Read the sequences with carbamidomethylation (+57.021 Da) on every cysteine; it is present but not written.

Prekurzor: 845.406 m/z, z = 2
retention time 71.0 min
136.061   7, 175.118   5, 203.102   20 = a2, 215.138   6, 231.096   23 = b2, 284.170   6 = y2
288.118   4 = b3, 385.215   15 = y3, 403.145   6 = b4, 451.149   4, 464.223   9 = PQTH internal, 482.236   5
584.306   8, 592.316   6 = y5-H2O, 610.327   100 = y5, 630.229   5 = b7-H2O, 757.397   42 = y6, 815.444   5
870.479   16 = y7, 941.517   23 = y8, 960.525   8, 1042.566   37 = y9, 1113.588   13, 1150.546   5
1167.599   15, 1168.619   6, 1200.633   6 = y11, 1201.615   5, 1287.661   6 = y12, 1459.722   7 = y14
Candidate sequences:
#1 TEGDSSATALFPQTHK (0.99)
Matched intensity: 78%
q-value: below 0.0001
Precursor neutral mass: 1688.797 Da
Residues whose order the peaks leave open: T1-E2, S6-A7, P12-Q13, H15-K16

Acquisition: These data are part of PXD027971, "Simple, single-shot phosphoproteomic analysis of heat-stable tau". The study covers Macaca mulatta and Rattus norvegicus. The digest was prepared with trypsin. MS instrument: Q Exactive.